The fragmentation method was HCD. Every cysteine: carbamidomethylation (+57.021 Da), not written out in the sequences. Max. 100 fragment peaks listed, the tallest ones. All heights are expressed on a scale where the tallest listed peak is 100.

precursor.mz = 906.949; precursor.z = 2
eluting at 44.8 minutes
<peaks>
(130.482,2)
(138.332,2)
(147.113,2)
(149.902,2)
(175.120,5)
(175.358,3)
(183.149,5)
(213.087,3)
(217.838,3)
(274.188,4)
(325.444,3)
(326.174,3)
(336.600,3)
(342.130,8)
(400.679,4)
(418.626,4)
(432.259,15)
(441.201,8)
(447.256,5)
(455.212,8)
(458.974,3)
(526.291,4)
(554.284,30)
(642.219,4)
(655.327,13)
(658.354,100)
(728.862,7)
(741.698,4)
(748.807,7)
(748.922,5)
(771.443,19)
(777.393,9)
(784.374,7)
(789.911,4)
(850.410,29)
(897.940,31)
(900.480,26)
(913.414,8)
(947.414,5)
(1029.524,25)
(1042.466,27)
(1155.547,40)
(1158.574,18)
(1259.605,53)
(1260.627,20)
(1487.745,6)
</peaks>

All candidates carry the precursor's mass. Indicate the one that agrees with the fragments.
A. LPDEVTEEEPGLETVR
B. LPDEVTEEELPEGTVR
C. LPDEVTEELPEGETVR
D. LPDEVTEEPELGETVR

Candidate B, LPDEVTEEELPEGTVR. Tally of matched b and y ions: 16 for A, 19 for B, 14 for C and 14 for D.

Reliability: very high
Annotated peaks: 175.120 y1; 183.149 a2; 213.087 internal PD; 274.188 y2; 326.174 b3; 342.130 internal PDE; 432.259 y4; 441.201 internal PDEV; 455.212 b4; 526.291 a5; 554.284 b5; 655.327 b6; 658.354 y6; 771.443 y7; 784.374 b7; 850.410 y15^2+; 897.940 prec-H2O^2+; 900.480 y8; 913.414 b8; 1029.524 y9; 1042.466 b9; 1155.547 b10; 1158.574 y10; 1259.605 y11; 1487.745 y13